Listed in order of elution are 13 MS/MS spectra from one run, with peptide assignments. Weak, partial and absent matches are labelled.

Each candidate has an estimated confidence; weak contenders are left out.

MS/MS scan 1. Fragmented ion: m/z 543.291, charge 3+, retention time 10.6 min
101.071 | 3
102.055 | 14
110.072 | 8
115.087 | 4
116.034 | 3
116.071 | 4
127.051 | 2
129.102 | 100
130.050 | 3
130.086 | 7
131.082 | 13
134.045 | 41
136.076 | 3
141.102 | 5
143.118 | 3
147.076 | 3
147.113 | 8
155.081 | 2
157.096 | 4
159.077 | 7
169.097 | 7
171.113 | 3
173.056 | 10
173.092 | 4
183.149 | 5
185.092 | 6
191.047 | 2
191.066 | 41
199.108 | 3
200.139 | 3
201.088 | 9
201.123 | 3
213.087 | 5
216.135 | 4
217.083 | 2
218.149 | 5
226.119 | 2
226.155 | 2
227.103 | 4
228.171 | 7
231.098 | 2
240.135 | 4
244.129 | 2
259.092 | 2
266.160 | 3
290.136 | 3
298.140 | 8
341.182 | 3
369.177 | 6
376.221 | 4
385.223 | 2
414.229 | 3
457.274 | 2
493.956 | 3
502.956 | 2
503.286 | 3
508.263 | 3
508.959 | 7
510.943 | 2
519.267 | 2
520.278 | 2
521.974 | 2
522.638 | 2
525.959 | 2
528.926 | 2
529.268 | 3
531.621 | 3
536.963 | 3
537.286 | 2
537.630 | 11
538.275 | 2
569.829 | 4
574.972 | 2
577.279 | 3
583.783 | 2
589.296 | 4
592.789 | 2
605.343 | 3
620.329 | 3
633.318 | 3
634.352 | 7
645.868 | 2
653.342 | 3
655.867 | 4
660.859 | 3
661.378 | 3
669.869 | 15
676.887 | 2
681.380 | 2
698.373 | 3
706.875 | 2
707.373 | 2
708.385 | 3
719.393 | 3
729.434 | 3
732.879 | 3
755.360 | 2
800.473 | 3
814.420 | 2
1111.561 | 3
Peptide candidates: {"VKKEVKEEPAEAVGD": 0.90}
Theoretical neutral mass: 1626.8465 Da
Matched intensity: 29%
Fragment annotation:
y1	134.045
y2	191.066
y3	290.136
b2	228.171
b10^2	569.829
b11^2	634.352
b12^2	669.869
y1-H2O	116.034
y2-H2O	173.056
b12-H2O^2	660.859
precursor-H2O^3	537.286
internal EPA	298.140
internal PAEA	369.177
Imm-E	102.055

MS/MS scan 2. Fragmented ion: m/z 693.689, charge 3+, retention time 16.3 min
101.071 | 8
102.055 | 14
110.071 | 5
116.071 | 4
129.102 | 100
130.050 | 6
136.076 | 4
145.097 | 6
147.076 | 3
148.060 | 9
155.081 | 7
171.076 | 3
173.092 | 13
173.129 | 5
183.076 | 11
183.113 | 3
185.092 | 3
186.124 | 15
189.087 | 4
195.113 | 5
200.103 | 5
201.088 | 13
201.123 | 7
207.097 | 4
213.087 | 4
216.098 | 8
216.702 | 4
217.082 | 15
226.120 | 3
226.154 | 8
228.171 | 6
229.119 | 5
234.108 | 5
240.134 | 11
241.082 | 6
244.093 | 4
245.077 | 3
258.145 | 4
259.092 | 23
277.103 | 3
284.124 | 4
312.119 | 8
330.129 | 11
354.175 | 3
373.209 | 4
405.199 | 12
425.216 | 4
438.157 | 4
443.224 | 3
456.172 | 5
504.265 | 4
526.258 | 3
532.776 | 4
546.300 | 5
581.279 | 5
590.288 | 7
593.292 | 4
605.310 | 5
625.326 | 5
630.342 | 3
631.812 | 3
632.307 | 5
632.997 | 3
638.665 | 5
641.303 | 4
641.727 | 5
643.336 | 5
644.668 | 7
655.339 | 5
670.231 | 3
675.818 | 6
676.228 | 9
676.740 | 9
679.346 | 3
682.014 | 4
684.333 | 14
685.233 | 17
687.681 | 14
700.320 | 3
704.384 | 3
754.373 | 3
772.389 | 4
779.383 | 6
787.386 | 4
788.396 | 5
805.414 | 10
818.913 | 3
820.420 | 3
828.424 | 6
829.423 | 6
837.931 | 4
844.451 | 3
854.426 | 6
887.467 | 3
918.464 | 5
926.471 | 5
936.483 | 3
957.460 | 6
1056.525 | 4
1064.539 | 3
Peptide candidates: {"EGGKATVETDTGKTVTVKEE": 0.99}
Theoretical neutral mass: 2078.0379 Da
Matched intensity: 25%
Fragment annotation:
y1	148.060
y2	277.103
y3	405.199
y4	504.265
y5	605.310
y6	704.384
y10^2	546.300
y15^2	818.913
y16^2	854.426
b3	244.093
b5	443.224
b7	643.336
b8	772.389
b16^2	788.396
b17^2	837.931
y1-H2O	130.050
y2-H2O	259.092
b4-H2O	354.175
b5-H2O	425.216
b6-H2O	526.258
b7-H2O	625.326
b8-H2O	754.373
b16-H2O^2	779.383
b17-NH3^2	829.423
a1	102.055
a3	216.098
precursor-H2O^3	687.681

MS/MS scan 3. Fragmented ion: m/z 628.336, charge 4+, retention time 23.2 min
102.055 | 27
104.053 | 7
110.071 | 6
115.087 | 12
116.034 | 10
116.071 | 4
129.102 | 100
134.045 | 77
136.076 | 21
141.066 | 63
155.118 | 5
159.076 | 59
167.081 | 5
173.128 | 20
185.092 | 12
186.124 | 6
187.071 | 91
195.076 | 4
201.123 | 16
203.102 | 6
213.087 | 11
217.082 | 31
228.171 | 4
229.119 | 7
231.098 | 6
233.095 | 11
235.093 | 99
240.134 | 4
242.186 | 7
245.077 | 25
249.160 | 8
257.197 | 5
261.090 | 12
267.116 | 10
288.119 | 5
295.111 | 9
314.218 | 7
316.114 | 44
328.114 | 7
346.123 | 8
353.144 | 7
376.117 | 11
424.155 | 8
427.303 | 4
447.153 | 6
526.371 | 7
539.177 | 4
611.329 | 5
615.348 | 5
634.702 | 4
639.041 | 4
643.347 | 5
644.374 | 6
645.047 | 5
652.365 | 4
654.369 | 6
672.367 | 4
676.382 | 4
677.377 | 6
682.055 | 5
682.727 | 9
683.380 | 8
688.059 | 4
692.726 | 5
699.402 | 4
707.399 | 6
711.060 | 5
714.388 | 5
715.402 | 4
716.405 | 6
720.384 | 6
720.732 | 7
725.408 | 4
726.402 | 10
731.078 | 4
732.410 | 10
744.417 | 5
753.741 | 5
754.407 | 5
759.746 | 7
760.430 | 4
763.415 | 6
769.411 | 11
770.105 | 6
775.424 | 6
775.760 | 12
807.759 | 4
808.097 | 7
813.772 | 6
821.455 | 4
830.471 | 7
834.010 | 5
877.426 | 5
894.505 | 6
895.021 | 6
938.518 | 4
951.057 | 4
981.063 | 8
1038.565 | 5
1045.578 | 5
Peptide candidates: {"ADEMYLKGKLVKKEGGKATVETD": 0.99}
Theoretical neutral mass: 2509.3098 Da
Matched intensity: 62%
Fragment annotation:
y1	134.045
y2	235.093
y9	877.426
y16^2	830.471
y18^2	951.057
y20^3	732.410
y21^3	775.424
y22^3	813.772
b2	187.071
b3	316.114
b4	447.153
b17^2	938.518
b19^3	683.380
b20^3	716.405
y1-H2O	116.034
y2-H2O	217.082
y3-H2O	346.123
y13-H2O^2	672.367
y16-H2O^2	821.455
b13-NH3^2	744.417
a2	159.076
a3	288.119
internal TV-CO	173.128
internal KG	186.124
internal TV	201.123
internal ET-CO	203.102
internal ET-H2O	213.087
internal VK	228.171
internal VE	229.119
internal ET	231.098
internal EM-CO	233.095
internal LK	242.186
internal DE	245.077
internal KK	257.197
internal EM	261.090
internal MY-CO	267.116
internal MY	295.111
internal KGK	314.218
internal DEM	376.117
internal EMY	424.155
internal LKGK	427.303
internal DEMY	539.177
Imm-E	102.055
Imm-M	104.053
Imm-Y	136.076
y21^3+i	775.760

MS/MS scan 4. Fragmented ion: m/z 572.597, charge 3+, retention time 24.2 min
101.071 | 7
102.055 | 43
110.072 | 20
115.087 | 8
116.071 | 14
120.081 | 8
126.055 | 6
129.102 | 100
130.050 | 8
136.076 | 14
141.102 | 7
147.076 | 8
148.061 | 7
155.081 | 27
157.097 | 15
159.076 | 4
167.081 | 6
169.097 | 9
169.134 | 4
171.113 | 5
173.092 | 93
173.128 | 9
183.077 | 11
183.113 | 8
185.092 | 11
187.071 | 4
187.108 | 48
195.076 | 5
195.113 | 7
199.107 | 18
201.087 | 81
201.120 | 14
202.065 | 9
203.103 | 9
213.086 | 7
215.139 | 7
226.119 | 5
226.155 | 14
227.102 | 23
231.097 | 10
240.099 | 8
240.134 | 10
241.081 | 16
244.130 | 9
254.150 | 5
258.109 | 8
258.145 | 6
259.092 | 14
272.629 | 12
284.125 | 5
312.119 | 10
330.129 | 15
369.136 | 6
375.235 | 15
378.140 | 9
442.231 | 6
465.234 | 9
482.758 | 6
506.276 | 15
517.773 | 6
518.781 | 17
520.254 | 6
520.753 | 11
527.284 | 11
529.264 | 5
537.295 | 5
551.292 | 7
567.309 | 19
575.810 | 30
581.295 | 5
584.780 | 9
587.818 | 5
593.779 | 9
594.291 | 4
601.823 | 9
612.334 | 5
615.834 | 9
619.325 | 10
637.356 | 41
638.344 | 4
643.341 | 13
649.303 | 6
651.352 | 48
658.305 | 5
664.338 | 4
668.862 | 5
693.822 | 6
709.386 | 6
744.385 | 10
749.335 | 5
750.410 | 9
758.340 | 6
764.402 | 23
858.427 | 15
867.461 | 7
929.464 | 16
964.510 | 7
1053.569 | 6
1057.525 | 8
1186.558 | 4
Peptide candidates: {"AEEAEEQANTHMSRL": 0.99}
Theoretical neutral mass: 1714.7581 Da
Matched intensity: 34%
Fragment annotation:
y3	375.235
y4	506.276
y5	643.341
y6	744.385
y7	858.427
y8	929.464
y8^2	465.234
y9	1057.525
y9^2	529.264
y10	1186.558
y10^2	593.779
y11^2	658.305
y12^2	693.822
y13^2	758.340
b2	201.087
b3	330.129
y9-H2O^2	520.254
y9-NH3^2	520.753
y10-H2O^2	584.780
y11-H2O^2	649.303
y13-H2O^2	749.335
b2-H2O	183.077
b3-H2O	312.119
a2	173.092
Imm-Q	101.071
Imm-E	102.055
Imm-H	110.072

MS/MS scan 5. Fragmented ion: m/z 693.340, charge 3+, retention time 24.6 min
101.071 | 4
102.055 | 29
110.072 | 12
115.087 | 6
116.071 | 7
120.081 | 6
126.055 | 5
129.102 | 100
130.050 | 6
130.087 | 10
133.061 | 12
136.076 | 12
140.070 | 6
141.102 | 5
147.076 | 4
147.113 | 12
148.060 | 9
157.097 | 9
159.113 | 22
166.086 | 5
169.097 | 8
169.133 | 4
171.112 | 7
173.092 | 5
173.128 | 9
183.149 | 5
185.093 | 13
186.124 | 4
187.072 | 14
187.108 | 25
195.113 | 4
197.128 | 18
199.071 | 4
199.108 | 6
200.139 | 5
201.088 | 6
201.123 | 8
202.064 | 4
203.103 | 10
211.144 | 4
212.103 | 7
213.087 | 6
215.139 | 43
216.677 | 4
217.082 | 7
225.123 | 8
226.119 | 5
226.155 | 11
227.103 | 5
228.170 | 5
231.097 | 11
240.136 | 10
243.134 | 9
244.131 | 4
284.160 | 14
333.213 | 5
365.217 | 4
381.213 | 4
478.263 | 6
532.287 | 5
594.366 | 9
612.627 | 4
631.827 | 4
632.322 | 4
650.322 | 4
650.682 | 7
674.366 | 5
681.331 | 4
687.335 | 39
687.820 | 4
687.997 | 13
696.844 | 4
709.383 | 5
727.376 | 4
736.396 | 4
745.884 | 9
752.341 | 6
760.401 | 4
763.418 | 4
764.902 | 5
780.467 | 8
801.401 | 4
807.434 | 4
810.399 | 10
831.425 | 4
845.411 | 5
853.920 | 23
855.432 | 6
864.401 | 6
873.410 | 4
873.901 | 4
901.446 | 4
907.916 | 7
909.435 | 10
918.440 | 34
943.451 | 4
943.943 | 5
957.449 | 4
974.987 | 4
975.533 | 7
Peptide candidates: {"ELESEVEAEQRRSSDSVK": 0.90}
Theoretical neutral mass: 2076.9924 Da
Matched intensity: 43%
Fragment annotation:
y1	147.113
y3	333.213
y11^2	631.827
y13^2	745.884
y14^2	810.399
y15^2	853.920
y16^2	918.440
y16^3	612.627
y17^2	974.987
y17^3	650.322
b2	243.134
y1-H2O	129.102
y1-NH3	130.087
y2-H2O	228.170
y7-H2O	760.401
y14-H2O^2	801.401
y15-NH3^2	845.411
y16-H2O^2	909.435
b2-H2O	225.123
b15-H2O^2	864.401
b16-H2O^2	907.916
b17-H2O^2	957.449
a1	102.055
a2	215.139
precursor-H2O^3	687.335
Imm-Q	101.071

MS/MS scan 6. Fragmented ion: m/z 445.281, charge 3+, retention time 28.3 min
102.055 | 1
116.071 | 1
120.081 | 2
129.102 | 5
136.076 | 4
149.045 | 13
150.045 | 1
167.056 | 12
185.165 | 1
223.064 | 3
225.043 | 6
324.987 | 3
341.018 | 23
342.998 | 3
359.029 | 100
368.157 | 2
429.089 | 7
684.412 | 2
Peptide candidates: {"VLTKEIYAKLR": 0.60}
Fragment annotation:
a2	185.165
Imm-E	102.055
Imm-Y	136.076

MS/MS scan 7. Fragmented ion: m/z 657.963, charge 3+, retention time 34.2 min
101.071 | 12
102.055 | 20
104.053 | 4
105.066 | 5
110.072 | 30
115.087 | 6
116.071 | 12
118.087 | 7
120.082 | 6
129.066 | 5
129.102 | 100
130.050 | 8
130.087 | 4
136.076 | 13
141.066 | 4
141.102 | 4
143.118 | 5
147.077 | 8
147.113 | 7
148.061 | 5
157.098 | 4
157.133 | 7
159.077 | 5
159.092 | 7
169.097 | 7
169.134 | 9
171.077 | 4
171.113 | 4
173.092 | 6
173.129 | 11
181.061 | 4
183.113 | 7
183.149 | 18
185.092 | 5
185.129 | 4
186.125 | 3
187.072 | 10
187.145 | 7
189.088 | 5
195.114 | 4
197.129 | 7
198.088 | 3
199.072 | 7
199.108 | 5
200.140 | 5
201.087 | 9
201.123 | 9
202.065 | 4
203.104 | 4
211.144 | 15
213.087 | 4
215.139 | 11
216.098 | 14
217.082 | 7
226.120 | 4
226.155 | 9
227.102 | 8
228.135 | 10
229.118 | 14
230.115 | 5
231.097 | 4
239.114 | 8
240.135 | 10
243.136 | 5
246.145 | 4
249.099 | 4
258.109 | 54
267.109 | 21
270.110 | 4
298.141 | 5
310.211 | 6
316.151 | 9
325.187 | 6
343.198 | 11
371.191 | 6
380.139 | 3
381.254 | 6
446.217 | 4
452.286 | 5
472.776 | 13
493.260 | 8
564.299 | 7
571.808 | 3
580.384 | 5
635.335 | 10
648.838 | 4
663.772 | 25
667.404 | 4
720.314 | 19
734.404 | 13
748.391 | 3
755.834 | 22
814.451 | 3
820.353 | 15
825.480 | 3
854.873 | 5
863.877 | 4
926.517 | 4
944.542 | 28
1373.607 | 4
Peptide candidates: {"HEMEEAQERADIAESQV": 0.90}
Theoretical neutral mass: 1970.8640 Da
Matched intensity: 26%
Fragment annotation:
y1	118.087
y2	246.145
b2	267.109
b11^2	663.772
b12^2	720.314
b13^2	755.834
b14^2	820.353
b15^2	863.877
y2-H2O	228.135
y2-NH3	229.118
y3-NH3	316.151
b2-H2O	249.099
b3-H2O	380.139
b15-H2O^2	854.873
a2	239.114
internal ADIA	371.191
Imm-Q	101.071
Imm-E	102.055
Imm-M	104.053
Imm-H	110.072

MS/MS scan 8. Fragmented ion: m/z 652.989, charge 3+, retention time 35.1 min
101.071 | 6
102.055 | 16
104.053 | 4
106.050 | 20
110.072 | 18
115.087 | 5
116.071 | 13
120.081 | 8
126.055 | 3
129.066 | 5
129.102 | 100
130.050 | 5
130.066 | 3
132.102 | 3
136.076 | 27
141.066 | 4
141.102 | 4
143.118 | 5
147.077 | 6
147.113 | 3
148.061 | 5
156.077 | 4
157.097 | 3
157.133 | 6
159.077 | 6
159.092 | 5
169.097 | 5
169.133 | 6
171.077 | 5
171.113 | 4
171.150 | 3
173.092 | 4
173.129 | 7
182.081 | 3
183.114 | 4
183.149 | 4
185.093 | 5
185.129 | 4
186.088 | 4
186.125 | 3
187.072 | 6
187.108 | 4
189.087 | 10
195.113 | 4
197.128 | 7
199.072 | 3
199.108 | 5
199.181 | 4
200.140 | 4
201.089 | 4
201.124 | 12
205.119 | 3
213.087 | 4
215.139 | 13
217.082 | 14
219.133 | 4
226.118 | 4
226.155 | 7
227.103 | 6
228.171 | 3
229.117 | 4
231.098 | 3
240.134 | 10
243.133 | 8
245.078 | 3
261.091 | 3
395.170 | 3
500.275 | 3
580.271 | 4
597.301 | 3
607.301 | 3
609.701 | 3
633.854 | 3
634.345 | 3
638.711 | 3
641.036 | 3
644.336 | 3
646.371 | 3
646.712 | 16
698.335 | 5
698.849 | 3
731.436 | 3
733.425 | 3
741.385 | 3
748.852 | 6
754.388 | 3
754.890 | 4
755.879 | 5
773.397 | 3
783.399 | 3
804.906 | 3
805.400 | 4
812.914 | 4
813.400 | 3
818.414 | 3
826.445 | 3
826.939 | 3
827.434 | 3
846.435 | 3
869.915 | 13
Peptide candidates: {"LEKEKSEYKMEIDDLS": 0.90}
Theoretical neutral mass: 1955.9398 Da
Matched intensity: 21%
Fragment annotation:
y1	106.050
y2	219.133
b2	243.133
b4	500.275
b11^2	698.335
b12^2	754.890
b14^2	869.915
y2-H2O	201.124
b7-H2O	826.445
a2	215.139
Imm-E	102.055
Imm-M	104.053
Imm-Y	136.076

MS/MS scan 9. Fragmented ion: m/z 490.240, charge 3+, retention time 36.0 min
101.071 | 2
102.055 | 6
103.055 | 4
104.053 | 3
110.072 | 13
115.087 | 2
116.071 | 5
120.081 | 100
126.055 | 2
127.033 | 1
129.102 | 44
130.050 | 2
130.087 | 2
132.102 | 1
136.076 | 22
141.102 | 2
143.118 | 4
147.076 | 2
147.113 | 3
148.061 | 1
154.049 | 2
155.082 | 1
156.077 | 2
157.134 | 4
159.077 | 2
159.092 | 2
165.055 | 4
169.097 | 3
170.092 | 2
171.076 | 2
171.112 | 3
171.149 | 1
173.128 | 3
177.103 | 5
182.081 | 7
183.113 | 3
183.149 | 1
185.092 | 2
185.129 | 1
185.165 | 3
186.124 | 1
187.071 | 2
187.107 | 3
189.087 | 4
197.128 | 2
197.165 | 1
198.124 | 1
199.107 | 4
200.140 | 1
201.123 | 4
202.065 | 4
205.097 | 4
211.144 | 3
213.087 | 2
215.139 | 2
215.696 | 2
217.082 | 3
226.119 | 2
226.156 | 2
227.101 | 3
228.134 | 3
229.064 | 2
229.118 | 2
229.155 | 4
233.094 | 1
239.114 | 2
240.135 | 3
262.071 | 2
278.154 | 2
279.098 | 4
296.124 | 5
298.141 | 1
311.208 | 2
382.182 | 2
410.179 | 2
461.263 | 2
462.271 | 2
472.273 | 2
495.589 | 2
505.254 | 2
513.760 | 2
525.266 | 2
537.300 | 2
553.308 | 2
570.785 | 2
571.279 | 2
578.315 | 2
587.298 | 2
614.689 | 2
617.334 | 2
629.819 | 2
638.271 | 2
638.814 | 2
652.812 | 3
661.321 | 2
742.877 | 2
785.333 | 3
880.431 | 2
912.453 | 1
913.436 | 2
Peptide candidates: {"FGNTHNNFKLNY": 0.99}
Theoretical neutral mass: 1467.6895 Da
Matched intensity: 45%
Fragment annotation:
y1	182.081
y2	296.124
y4	537.300
y7	912.453
y8^2	525.266
y11^2	661.321
b2	205.097
b7	785.333
b10^2	587.298
y2-NH3	279.098
y11-NH3^2	652.812
a2	177.103
internal LN-CO	200.140
internal LN	228.134
internal TH	239.114
internal GNTH	410.179
Imm-H	110.072
Imm-F	120.081
Imm-Y	136.076

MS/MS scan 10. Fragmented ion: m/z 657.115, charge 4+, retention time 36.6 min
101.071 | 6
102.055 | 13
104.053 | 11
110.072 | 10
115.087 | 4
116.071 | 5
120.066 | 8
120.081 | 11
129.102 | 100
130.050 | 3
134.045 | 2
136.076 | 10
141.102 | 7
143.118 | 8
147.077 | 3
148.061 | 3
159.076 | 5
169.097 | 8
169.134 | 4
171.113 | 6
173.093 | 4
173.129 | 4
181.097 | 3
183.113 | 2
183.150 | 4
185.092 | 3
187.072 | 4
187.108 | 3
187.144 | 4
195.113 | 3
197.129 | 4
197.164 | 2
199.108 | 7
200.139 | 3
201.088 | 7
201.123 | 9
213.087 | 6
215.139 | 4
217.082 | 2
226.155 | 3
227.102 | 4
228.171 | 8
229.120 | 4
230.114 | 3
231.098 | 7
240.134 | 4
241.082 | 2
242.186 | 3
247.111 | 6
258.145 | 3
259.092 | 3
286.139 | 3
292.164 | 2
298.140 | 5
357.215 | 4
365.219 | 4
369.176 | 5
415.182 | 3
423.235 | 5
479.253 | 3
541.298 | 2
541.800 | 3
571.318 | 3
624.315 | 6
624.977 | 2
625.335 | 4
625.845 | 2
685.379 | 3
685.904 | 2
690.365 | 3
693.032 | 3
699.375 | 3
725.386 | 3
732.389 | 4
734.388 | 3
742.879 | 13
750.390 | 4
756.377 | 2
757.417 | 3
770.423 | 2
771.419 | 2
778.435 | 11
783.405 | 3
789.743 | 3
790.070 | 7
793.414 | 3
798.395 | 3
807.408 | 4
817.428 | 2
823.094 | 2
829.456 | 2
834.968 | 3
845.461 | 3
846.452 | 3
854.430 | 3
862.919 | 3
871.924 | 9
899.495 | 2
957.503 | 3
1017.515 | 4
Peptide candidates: {"KKQADSVAELGEQIDNLQRVKQK": 0.90}
Theoretical neutral mass: 2624.4246 Da
Matched intensity: 29%
Fragment annotation:
y13^2	778.435
y14^2	834.968
y15^2	899.495
b2^2	129.102
b5	571.318
b7	757.417
b9	957.503
b9^2	479.253
y2-NH3	258.145
b15-NH3^2	798.395
Imm-Q	101.071
Imm-E	102.055
Looks chimeric with: VKEEPAEAVGDWRKNIE, charge 3, m/z 657.34; its peaks: y1 148.061, b2 228.171, b3 357.215, y6 845.461, b8 854.430, y8 1017.515

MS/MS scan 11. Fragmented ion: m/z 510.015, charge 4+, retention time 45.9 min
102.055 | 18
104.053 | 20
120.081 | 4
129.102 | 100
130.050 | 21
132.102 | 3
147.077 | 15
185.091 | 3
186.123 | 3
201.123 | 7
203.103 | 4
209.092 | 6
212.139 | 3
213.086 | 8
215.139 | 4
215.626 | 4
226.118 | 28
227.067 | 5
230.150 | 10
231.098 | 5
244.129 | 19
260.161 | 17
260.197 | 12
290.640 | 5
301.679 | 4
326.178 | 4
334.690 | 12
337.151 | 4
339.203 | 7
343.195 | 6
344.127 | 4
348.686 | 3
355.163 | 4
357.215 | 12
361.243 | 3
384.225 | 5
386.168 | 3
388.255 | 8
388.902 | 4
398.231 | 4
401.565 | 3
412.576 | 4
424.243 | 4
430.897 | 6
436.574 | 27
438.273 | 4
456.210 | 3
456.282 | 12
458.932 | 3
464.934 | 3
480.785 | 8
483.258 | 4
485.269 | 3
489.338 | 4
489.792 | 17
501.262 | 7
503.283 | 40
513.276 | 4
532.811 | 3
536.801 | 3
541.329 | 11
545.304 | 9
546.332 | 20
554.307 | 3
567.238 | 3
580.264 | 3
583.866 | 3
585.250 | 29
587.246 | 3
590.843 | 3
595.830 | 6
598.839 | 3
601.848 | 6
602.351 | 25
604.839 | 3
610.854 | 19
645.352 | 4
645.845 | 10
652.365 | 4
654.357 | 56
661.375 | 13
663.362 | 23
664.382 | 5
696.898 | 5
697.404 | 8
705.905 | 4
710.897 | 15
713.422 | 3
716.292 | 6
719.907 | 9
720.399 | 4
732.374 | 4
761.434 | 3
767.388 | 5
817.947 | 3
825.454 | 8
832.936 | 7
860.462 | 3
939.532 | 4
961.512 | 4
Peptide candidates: {"(ac)-SDKPDMTEIARFDKTKL": 0.99}
Theoretical neutral mass: 2036.0248 Da
Matched intensity: 25%
Fragment annotation:
y1	132.102
y2	260.197
y3	361.243
y4	489.338
y8^2	489.792
y9^2	546.332
y10^2	610.854
y11^2	661.375
y14^2	832.936
b1	130.050
b5	585.250
b6	716.292
y8-H2O^2	480.785
y10-H2O^2	601.848
y11-H2O^2	652.365
b2-H2O	227.067
b3-H2O	355.163
b5-H2O	567.238
a1	102.055
internal PDM	344.127
internal DKPD	456.210
Imm-M	104.053
Imm-F	120.081

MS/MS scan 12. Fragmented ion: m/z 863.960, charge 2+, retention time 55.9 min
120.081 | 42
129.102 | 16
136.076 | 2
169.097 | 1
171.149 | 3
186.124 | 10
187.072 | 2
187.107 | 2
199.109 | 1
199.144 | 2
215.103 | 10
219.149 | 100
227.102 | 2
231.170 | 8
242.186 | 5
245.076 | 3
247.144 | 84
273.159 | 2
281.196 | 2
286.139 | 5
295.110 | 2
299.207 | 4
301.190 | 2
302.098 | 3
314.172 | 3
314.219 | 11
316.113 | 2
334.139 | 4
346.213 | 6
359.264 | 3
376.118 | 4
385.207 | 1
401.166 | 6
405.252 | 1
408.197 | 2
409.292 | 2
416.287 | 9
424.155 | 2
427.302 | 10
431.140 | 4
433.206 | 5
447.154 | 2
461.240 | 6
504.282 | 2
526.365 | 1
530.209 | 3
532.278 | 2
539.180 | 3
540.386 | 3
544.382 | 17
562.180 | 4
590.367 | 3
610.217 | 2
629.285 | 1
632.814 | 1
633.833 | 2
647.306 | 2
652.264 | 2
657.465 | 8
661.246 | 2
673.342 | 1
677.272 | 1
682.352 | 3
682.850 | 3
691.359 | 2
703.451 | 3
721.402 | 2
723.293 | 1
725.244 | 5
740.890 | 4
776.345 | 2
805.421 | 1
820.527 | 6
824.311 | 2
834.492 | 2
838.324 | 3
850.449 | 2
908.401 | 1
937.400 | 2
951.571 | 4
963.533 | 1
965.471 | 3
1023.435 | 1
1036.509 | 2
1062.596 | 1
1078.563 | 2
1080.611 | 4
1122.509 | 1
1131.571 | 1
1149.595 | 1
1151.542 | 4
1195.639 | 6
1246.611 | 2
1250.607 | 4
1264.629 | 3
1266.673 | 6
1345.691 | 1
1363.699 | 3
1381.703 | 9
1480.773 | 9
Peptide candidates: {"FVVDADEMYLKGKLV": 0.99}
Theoretical neutral mass: 1725.9011 Da
Matched intensity: 80%
Fragment annotation:
y2	231.170
y3	359.264
y4	416.287
y5	544.382
y6	657.465
y7	820.527
y8	951.571
y9	1080.611
y10	1195.639
y11	1266.673
y12	1381.703
y12^2	691.359
y13	1480.773
y13^2	740.890
b2	247.144
b3	346.213
b4	461.240
b5	532.278
b6	647.306
b7	776.345
b14^2	805.421
y9-H2O	1062.596
y12-H2O	1363.699
y12-H2O^2	682.352
a2	219.149
a5	504.282
internal VV-CO	171.149
internal KG	186.124
internal DA	187.072
internal VD-CO	187.107
internal VV	199.144
internal VD	215.103
internal LK	242.186
internal DE	245.076
internal VDA	286.139
internal MY	295.110
internal LKG	299.207
internal DAD	302.098
internal VVD	314.172
internal KGK	314.219
internal ADE	316.113
internal DEM	376.118
internal VVDA	385.207
internal VDAD	401.166
internal YLK	405.252
internal MYL	408.197
internal EMY	424.155
internal LKGK	427.302
internal DADE	431.140
internal ADEM	447.154
internal DEMY	539.180
Imm-F	120.081
Imm-Y	136.076
y12-H2O^2+i	682.850

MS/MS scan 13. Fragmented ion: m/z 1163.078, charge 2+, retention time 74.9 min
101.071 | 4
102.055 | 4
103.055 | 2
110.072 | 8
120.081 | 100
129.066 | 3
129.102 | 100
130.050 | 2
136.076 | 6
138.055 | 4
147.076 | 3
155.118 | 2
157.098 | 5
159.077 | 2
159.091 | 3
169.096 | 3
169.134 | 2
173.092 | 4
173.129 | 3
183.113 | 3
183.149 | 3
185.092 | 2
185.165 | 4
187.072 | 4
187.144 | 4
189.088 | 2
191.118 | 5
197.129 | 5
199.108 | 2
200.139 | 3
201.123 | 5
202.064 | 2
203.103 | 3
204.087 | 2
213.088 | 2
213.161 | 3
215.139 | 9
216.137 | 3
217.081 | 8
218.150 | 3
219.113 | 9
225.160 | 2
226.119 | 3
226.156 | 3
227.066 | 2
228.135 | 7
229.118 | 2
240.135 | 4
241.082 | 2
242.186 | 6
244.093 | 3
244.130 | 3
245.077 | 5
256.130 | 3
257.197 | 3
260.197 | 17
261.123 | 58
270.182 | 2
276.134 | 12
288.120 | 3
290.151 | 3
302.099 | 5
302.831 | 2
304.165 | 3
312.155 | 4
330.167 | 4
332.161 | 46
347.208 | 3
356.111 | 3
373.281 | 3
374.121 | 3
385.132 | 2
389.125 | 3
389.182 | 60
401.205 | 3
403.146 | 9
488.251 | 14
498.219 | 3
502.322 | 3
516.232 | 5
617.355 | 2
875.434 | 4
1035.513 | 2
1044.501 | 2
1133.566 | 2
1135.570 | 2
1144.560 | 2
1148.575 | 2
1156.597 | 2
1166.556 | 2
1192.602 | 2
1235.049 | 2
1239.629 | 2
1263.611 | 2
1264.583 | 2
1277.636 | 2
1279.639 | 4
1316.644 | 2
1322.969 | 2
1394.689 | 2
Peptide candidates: {"AFEVIDQDKSGFIEEDELKL": 0.90}
Theoretical neutral mass: 2324.1424 Da
Matched intensity: 24%
Fragment annotation:
y2	260.197
y3	373.281
y4	502.322
y5	617.355
y7	875.434
y9	1135.570
y10	1192.602
y11	1279.639
b2	219.113
y2-H2O	242.186
a2	191.118
internal EED-H2O	356.111
internal EED	374.121
Imm-Q	101.071
Imm-E	102.055
Imm-F	120.081

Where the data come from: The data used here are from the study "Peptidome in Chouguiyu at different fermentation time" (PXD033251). Taxon: Siniperca chuatsi. Experimental condition: material: fermented fish (Chouguiyu); treatment: spontaneous fermentation; time: 8 days fermentation; extract: peptide extract (0.01 M HCl, ethanol deproteinised). Measurement was carried out with no protease digestion. MS2 spectra: HCD, acquired on Q Exactive HF.